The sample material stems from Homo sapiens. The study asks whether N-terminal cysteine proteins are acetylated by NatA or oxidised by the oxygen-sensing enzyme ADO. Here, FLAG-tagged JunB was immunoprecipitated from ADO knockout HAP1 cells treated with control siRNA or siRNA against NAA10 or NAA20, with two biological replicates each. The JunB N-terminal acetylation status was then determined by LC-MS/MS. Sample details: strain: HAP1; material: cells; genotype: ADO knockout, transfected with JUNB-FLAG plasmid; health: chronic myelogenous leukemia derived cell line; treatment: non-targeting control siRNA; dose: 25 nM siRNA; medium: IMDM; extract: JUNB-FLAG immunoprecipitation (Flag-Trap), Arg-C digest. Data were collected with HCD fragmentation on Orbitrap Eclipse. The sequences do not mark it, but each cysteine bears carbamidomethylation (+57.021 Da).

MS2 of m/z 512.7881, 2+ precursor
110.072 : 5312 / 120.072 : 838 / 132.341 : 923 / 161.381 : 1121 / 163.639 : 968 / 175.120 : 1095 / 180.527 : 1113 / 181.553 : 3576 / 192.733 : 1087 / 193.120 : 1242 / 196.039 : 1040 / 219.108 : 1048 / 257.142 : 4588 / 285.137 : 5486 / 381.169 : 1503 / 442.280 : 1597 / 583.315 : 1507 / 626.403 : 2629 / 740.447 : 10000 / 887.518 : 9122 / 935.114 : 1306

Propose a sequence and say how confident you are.
HFNLAPLGR
Conf.: almost certain, 99%

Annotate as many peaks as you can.
  175.120 y1
  442.280 y4
  626.403 y6
  740.447 y7
  887.518 y8
  285.137 b2
  381.169 b3-H2O
  257.142 a2
  110.072 imm. H

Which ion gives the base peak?
The ion observed at m/z 740.447 is y7. It represents the last 7 residues (NLAPLGR), charge 1+.